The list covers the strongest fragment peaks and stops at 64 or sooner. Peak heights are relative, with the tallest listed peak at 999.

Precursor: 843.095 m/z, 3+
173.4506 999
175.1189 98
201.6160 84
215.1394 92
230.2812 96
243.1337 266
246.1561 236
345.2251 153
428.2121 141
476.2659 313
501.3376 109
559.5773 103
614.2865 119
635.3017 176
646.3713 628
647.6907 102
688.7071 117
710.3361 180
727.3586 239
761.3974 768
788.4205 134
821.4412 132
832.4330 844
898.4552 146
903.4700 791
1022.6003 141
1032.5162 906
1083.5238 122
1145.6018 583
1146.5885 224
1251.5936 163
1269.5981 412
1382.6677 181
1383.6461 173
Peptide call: IENAEGIENLDAIIEAADGIMVAR (99%)
Mods: none | Matched intensity: 73% | Bond coverage: 16 of 23 | Organism: Enterocloster citroniae | Neutral mass: 2526.263 Da | Order taken from the database: I1-E2, N3-A4, E5-G6, E8-L10, D11-A12, G19-I20
What each peak is:
| m/z | ion |
|---|---|
| 175.1189 | y1 |
| 215.1394 | a2 |
| 243.1337 | b2 |
| 246.1561 | y2 |
| 345.2251 | y3 |
| 428.2121 | b4 |
| 476.2659 | y4 |
| 614.2865 | b6 |
| 646.3713 | y6 |
| 710.3361 | b7-NH3 |
| 727.3586 | b7 |
| 761.3974 | y7 |
| 832.4330 | y8 |
| 903.4700 | y9 |
| 1032.5162 | y10 |
| 1083.5238 | b10 |
| 1145.6018 | y11 |
| 1251.5936 | b12-H2O |
| 1269.5981 | b12 |
| 1382.6677 | b13 |

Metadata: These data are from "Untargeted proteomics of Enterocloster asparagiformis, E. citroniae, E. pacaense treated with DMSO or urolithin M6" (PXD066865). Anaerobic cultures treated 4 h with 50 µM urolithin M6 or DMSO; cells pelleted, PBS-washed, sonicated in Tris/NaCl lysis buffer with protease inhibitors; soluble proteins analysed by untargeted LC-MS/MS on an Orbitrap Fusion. The sample: material: cell lysate; treatment: vehicle (DMSO); time: 4 h. Protein digestion was performed with trypsin. These spectra were measured on Orbitrap Fusion.